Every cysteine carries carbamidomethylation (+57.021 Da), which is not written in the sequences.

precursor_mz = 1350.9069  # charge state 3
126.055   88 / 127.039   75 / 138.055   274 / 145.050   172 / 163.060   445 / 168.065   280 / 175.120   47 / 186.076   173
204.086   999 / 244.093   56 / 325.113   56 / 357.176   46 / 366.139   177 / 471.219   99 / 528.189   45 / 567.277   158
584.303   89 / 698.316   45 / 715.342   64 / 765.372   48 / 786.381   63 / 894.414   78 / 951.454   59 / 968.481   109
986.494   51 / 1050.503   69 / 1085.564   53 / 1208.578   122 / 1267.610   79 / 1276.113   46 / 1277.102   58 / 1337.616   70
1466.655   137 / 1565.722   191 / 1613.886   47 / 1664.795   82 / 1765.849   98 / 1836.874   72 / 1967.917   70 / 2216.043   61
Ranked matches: unknown
Neutral mass: 4049.699 Da

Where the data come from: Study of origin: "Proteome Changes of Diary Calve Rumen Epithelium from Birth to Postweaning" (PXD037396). organism=Bos taurus. Rumen epithelium ground in liquid nitrogen, lysed in urea buffer, reduced, alkylated, acetone precipitated, trypsin digested and C18 desalted. Label-free nanoLC-MS/MS on a C18 column with a Q Exactive HF, data-dependent top-40 HCD. Experimental condition: strain: Holstein; material: rumen epithelium. The enzyme used for digestion was trypsin. The mass spectrometer used was Q Exactive HF, with HCD as the fragmentation method.